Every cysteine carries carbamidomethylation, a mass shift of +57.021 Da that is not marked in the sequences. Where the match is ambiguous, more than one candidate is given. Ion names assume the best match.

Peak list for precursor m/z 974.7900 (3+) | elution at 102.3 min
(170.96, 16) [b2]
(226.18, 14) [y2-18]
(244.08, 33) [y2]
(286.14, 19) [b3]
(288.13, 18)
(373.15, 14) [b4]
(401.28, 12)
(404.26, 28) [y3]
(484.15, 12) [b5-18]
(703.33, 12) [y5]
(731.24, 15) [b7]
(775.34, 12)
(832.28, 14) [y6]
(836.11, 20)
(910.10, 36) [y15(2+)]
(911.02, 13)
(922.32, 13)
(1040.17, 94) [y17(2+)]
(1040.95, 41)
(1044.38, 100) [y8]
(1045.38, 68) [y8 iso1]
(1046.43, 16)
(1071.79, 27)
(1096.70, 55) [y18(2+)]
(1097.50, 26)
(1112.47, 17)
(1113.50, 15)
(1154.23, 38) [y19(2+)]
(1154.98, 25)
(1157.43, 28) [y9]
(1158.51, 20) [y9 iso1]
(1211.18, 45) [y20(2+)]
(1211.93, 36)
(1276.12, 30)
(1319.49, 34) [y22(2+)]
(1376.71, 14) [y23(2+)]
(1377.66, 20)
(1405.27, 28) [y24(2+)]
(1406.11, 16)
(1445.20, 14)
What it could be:
* LGDSENDIMEGTIFDKLPDEWICPK (99%)
Modified residues: only the fixed ones; Formula: C128H196N30O44S2; Error: +0.6 ppm; Backbone bonds with an ion: 15 of 24; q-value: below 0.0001; Protein match: Rubredoxin (HMPREF0389_01462, D6GTM4); Residues: 601-625; Species: Filifactor alocis; Observed mass: 2921.348 Da

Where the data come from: Sample from Filifactor alocis. Plate-grown cells (FAA, anaerobic, 3 days) suspended in PBS, digested with PreOmics iST kit; nano-LC C18 (EASY-Spray) 110 min gradient, Orbitrap Fusion DDA, HCD ion trap MS/MS; pooled reference sample for Progenesis label-free quantification. Conditions of this sample: material: cells; medium: fastidious anaerobe agar; time: 3 days; extract: tryptic digest (PreOmics iST). Digestion protease: trypsin. Run on Orbitrap Fusion, fragmented with HCD. Low-resolution MS/MS; allow 0.5 m/z on fragment masses.